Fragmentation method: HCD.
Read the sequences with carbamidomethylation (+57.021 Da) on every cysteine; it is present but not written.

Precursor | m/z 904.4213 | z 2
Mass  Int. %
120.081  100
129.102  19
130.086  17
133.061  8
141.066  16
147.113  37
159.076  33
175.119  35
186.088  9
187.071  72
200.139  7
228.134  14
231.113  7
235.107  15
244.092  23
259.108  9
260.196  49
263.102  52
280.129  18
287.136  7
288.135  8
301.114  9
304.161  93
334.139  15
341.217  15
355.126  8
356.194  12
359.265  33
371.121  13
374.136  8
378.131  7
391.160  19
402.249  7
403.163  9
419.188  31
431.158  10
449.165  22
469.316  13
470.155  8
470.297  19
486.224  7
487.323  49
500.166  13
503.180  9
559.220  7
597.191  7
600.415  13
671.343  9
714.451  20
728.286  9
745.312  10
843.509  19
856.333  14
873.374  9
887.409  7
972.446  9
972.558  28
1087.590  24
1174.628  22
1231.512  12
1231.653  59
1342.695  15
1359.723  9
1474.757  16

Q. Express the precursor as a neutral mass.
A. Neutral mass = 2 × (m/z − 1.00728) = 1806.828 Da.

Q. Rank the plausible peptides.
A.
#1 GEFDQGSDEENIQVLK, firm

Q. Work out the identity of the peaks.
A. imm(F) at 120.08, b2 at 187.07, internal FD at 263.10, y2 at 260.20, y4 at 487.32, y1 at 147.11, a2 at 159.08, y3 at 359.27, internal DQ at 244.09, b4 at 449.17, y6 at 714.45, y4-NH3 at 470.30, internal FDQ at 391.16, y1-H2O at 129.10, y1-NH3 at 130.09, internal FD-CO at 235.11, b3 at 334.14, internal IQV at 341.22, internal NI at 228.13, y4-H2O at 469.32, internal NIQ at 356.19, b4-H2O at 431.16, internal DQG at 301.11, internal QG at 186.09, internal NI-CO at 200.14

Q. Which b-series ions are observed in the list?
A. b2, b3 and b4.

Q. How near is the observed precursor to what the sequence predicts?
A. Error +0.5 ppm vs. calculated m/z 904.4209.